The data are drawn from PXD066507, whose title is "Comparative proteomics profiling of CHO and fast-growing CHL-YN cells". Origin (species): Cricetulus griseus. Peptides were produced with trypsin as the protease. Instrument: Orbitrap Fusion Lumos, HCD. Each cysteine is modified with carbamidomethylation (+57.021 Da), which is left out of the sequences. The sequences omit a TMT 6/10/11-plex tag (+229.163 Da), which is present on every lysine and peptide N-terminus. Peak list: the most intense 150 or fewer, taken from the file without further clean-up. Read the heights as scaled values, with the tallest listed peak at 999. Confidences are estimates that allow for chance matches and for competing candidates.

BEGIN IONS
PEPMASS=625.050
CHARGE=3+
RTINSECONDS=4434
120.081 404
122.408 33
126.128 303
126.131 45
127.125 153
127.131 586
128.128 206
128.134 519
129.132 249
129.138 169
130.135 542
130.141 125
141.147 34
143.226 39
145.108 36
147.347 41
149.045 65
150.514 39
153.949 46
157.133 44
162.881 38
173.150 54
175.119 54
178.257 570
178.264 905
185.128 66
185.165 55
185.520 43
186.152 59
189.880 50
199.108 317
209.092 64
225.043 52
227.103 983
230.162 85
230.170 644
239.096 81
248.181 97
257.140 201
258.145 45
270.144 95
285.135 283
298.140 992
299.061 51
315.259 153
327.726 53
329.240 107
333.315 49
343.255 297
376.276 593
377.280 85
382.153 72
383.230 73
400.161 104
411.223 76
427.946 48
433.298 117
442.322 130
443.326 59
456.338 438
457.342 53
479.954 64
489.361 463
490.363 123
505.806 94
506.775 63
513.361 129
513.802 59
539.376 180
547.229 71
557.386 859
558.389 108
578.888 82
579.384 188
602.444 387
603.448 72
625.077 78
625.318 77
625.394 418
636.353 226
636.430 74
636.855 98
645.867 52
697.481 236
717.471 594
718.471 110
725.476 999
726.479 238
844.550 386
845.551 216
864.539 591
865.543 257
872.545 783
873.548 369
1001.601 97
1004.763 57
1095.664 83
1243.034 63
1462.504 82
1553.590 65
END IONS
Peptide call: LLTPAFHFDILK (prob. 99%)
PTMs: only the fixed ones
Theoretical neutral mass: 1872.1279 Da
Intensity explained: 67%
Bonds covered: 10 of 11
Observed mass: 1872.128 Da
Residues whose order the peaks leave open: P4-A5
What each peak is:
725.476	b5
557.386	b3
872.545	b6
230.170	tag ion
717.471	y4
376.276	y1
864.539	y5
127.131	tag reporter
130.135	tag reporter
128.134	tag reporter
489.361	y2
456.338	b2
120.081	imm F
602.444	y3
844.550	a6
873.548	b6 isotope
199.108	int TP
126.128	tag reporter
343.255	b1
285.135	int FH
865.543	y5 isotope
129.132	tag reporter
726.479	b5 isotope
697.481	a5
636.353	b9^2
845.551	a6 isotope
128.128	tag reporter
257.140	int FH-28
539.376	b3-18
129.138	tag reporter
315.259	a1
127.125	tag reporter
130.141	tag reporter
490.363	y2 isotope
718.471	y4 isotope
558.389	b3 isotope
400.161	int HFD
636.855	b9^2 isotope
1001.601	y6
270.144	int TPA
377.280	y1 isotope
636.430	b4-18
383.230	int LTPA
603.448	y3 isotope
547.229	int FHFD
457.342	b2 isotope
258.145	int FH-28 isotope
126.131	tag reporter